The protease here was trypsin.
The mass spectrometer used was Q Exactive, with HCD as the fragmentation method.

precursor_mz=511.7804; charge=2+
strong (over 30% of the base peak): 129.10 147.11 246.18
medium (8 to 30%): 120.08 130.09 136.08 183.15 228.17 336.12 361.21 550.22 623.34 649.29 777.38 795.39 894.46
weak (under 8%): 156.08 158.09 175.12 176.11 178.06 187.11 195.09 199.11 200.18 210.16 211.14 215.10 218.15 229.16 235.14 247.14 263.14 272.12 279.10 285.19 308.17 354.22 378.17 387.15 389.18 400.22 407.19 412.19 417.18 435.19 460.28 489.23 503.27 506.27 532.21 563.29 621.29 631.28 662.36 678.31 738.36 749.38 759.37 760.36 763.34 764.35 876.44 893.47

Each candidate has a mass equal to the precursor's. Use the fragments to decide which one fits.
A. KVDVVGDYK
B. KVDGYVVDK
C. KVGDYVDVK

It is C, KVGDYVDVK.

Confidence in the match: 99%
Fragment annotation:
y_1-H2O: 129.10
y_1-NH3: 130.09
immonium Y: 136.08
y_1: 147.11
internal VD-CO: 187.11
a_2: 200.18
b_2-H2O: 210.16
b_2-NH3: 211.14
internal VD: 215.10
b_2: 228.17
y_2-NH3: 229.16
internal YV-CO: 235.14
y_2: 246.18
internal YV: 263.14
internal VGD: 272.12
internal DY: 279.10
b_3: 285.19
internal GDY: 336.12
y_3: 361.21
internal DYV: 378.17
b_4: 400.22
internal VGDY: 435.19
y_4: 460.28
precursor-NH3++: 503.27
b_5: 563.29
y_5: 623.34
b_6: 662.36
y_6: 738.36
a_7: 749.38
b_7-H2O: 759.37
b_7-NH3: 760.36
b_7: 777.38
y_7: 795.39
b_8: 876.44
y_8: 894.46